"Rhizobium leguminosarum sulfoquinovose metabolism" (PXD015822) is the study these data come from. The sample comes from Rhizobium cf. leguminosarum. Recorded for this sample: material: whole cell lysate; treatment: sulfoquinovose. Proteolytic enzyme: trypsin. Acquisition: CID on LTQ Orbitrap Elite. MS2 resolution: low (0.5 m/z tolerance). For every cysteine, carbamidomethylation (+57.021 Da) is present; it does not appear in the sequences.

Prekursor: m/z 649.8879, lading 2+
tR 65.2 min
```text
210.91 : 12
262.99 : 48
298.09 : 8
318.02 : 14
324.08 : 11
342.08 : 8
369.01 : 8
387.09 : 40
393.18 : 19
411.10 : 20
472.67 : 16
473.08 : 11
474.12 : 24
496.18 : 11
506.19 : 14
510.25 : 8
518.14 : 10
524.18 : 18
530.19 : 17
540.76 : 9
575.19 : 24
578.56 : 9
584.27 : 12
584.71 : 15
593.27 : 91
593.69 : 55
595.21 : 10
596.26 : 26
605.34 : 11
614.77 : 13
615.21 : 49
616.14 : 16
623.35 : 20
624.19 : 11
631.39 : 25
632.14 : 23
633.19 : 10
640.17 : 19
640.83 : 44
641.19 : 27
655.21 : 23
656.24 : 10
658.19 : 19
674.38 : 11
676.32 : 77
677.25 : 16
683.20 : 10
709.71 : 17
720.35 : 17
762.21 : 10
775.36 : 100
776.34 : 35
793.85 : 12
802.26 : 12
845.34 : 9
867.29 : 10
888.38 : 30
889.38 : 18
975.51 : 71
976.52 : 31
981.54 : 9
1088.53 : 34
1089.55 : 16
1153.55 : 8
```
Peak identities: y3 +GNK 318.02, y5 +GV 474.12, y6 +T 575.19, y7 +T 676.32, y8 +V 775.36, y9 +L 888.38, y10 +S 975.51, y11 +L 1088.53, y12²⁺ +P 593.27, b2 +LP 210.91, b3 +L 324.08, b4 +S 411.10, b5 +L 524.18, b6 +V 623.35, b10 981.54, b4-H2O 393.18, b5-H2O 506.19, b6-H2O 605.34, a5 496.18, prec-H2O²⁺ 640.83, b6 isotope 624.19, y7 isotope 677.25, y8 isotope 776.34, y9 isotope 889.38, y10 isotope 976.52, y11 isotope 1089.55
Hits:
* LPLSLVTTGVGNK: 0.99
PTMs: none; Chemical formula: C58H103N15O18; Precursor mass error: +0.5 ppm; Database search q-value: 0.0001; Measured neutral mass: 1297.761 Da; Order not shown by the fragments: G9-V10, G11-K13